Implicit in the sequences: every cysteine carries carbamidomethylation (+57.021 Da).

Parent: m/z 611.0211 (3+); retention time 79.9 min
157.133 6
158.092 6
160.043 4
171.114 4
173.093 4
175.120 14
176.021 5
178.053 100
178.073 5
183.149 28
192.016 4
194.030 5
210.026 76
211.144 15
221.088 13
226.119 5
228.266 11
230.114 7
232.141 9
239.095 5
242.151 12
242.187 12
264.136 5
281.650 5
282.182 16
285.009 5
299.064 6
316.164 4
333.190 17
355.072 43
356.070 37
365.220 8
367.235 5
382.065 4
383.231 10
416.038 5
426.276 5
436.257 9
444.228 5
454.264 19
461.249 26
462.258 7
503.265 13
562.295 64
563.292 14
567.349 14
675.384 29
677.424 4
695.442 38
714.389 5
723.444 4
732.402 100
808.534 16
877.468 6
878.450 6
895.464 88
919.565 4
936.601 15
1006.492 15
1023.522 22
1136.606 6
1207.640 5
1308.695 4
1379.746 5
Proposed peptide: IKPIATALQYGLTQTGR
P(correct): 99%
Mods: none | Theoretical neutral mass: 1830.0363 Da | Error: +2.8 ppm | Explained intensity: 63% | Cleavages seen: 14 of 16 | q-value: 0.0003 | Precursor neutral mass: 1830.041 Da | Order not fixed by the main ion series: I1-K2, P3-I4
Peak assignments:
| m/z | ion |
|---|---|
| 732.402 | y7 |
| 895.464 | y8 |
| 562.295 | y5 |
| 695.442 | b7 |
| 675.384 | y6 |
| 183.149 | internal PI-28 |
| 461.249 | y4 |
| 1023.522 | y9 |
| 454.264 | internal PIATA |
| 333.190 | y3 |
| 282.182 | internal PIA |
| 808.534 | b8 |
| 1006.492 | y9-17 |
| 211.144 | internal PI |
| 936.601 | b9 |
| 175.120 | y1 |
| 567.349 | internal PIATAL |
| 503.265 | y9-18^2 |
| 242.151 | internal LQ |
| 242.187 | b2 |
| 383.231 | internal PIAT |
| 232.141 | y2 |
| 230.114 | internal TQ |
| 158.092 | y1-17 |
| 1136.606 | y10 |
| 877.468 | y8-18 |
| 878.450 | y8-17 |
| 1379.746 | y13 |
| 281.650 | y5^2 |
| 444.228 | y4-17 |
| 1207.640 | y11 |
| 714.389 | y7-18 |
| 171.114 | internal GL |
| 316.164 | y3-17 |
| 919.565 | b9-17 |
| 173.093 | internal AT |
| 1308.695 | y12 |

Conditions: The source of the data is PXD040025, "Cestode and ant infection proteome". The biological material was derived from Temnothorax nylanderi. Peptides were generated by digestion with trypsin. Acquisition: HCD on Q Exactive HF.